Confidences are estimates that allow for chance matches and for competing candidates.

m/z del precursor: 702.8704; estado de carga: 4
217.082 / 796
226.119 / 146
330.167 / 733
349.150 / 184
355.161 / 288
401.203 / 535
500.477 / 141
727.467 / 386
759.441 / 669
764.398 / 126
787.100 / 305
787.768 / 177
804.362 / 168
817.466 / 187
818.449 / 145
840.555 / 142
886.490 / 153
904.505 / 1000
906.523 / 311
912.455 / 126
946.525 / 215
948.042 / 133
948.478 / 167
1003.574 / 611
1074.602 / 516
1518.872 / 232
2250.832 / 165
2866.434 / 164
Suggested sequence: NAYTPQEIM[+15.9949]GGIPNSEHLLPELLKK
Confidence: probable
Elemental formula: C125H202N32O39S
Calculated mass: 2807.4528 Da
Bond coverage: 7 of 24
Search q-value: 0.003
Stretches of unproven order: N1-Y3, P5-E7, M9-I12, P13-L18, P20-K25
Assignments: 727.467 is y6+; 840.555 is y7+; 759.441 is y13++; 946.525 is y17++; 787.100 is y21+++; 349.150 is b3+; 804.362 is b7+; 355.161 is int PQE
Likely interfering peptide: SELAVSSELDLLK, 2+, precursor 702.38. Ions: 217.082 is b2+; 330.167 is b3+; 401.203 is b4+; 817.466 is y7+; 904.505 is y8+; 1003.574 is y9+; 1074.602 is y10+

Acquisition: Species of origin: Mus musculus. The protein sample was treated with trypsin for digestion. The mass spectrometer used was Orbitrap Exploris 480, with HCD as the fragmentation method.